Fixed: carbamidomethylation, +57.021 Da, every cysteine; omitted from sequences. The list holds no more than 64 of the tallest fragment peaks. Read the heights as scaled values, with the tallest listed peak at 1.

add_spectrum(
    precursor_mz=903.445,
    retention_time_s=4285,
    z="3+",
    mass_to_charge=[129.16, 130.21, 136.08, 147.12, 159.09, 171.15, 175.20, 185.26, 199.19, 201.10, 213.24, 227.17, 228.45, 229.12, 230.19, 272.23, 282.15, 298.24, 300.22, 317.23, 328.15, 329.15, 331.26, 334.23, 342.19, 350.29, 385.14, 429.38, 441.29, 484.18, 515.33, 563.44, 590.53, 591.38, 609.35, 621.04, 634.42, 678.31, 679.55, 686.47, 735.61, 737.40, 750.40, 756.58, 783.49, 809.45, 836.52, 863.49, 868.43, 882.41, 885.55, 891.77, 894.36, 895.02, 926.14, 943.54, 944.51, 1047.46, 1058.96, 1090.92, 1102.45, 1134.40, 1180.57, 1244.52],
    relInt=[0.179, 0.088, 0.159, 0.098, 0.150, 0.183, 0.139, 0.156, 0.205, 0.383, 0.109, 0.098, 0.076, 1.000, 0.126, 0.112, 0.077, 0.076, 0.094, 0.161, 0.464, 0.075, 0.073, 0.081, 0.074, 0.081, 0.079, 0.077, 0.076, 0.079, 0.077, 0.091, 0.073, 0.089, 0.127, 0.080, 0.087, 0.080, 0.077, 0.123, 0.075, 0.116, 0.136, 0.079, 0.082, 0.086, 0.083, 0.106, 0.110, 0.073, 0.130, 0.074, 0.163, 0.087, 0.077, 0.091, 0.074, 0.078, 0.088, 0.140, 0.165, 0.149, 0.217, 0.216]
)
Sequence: VEVLSSGADDYVTKPFHIEEVM[+15.9949]AR
Estimated probability: 0.99
Modifications: oxidation on M22 | Chemical formula: C119H186N30O40S | Calculated monoisotopic mass: 2707.3163 Da | Share of listed intensity explained: 42% | Bonds covered: 12 of 23 | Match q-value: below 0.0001
Annotation:
ion	m/z
imm(Y)	136.08
y1	175.20
a2	201.10
b2	229.12
a3	300.22
b3	328.15
b4	441.29
b12-H2O++	609.35
y12++	737.40
y6	750.40
y7	863.49
y14++	868.43
y15++	926.14
y18++	1047.46
y19++	1090.92
y20++	1134.40
y10	1244.52

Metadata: Sampled organism(s): Salmonella phage SPN3US. Conditions of this sample: material: cells; medium: M9CA medium with glucose. The proteins were cleaved with trypsin. For these measurements the instrument was Orbitrap Fusion Lumos. Fragment masses are of low resolution, good to about 0.5 m/z.